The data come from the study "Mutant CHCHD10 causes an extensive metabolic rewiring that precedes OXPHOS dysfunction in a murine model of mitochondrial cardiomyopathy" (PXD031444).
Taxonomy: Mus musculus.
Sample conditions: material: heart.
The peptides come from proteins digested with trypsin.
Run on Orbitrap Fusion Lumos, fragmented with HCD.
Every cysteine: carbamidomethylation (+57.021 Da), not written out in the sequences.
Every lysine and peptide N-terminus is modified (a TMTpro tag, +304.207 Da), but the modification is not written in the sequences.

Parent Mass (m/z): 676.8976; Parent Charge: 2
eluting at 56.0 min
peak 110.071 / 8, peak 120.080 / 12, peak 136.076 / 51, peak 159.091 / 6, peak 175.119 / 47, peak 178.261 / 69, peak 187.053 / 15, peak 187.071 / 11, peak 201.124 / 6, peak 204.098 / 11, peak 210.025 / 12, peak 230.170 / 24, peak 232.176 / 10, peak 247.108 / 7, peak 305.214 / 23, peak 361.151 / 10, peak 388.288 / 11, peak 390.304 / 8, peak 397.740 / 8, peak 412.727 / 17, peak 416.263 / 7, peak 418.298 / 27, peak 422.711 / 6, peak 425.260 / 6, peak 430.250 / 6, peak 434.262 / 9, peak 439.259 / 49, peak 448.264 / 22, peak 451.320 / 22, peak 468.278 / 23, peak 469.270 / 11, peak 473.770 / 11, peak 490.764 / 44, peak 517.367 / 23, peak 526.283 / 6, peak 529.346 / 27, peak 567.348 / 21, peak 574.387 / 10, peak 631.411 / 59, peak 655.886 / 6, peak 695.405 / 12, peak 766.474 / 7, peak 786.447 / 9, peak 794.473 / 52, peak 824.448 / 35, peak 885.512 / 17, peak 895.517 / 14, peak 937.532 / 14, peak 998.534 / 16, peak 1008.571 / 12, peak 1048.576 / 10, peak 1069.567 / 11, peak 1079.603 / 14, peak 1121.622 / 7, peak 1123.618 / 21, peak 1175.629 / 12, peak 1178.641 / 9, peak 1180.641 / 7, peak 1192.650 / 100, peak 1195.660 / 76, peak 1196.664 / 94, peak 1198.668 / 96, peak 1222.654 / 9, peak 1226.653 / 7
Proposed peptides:
  YVQELAAVR	high
Modified residues: only the fixed ones; Precursor error: +1.6 ppm; Matched intensity: 22%; Backbone bonds with an ion: 8 of 8; Source protein: Nuclear mitotic apparatus protein 1 (Numa1, E9Q7G0); Residues: 1472-1480; Precursor neutral mass: 1351.781 Da; Residues the ladder does not order: none
Fragment matches: 136.076 -> imm(Y), 175.119 -> y(1), 305.214 -> tag ion, 416.263 -> y(4), 468.278 -> b(1), 529.346 -> y(5), 567.348 -> b(2), 695.405 -> b(3), 786.447 -> y(7), 824.448 -> b(4), 885.512 -> y(8), 937.532 -> b(5), 1008.571 -> b(6), 1079.603 -> b(7)